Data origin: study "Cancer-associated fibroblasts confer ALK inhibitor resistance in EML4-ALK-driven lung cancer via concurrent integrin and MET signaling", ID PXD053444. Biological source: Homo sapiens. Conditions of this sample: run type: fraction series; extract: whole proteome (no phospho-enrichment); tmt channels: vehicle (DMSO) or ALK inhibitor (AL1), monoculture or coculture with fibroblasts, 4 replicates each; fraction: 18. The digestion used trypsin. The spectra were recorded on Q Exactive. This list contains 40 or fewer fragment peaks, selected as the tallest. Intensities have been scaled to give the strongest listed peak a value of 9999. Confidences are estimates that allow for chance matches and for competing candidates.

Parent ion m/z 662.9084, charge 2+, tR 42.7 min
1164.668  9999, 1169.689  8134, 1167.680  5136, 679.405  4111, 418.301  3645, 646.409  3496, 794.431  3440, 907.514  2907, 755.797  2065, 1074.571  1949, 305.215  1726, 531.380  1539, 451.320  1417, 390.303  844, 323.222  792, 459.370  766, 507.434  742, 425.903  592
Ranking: {"(tmtpro)-ILDGGNK(tmtpro)": 0.50, "(tmtpro)-LLDGGNK(tmtpro)": 0.50}
Peak assignments (top candidate): [(305.215, "cleaved tag"), (390.303, "a1"), (418.301, "b1"), (451.320, "y1"), (531.380, "b2"), (646.409, "b3"), (679.405, "y4"), (794.431, "y5"), (907.514, "y6")]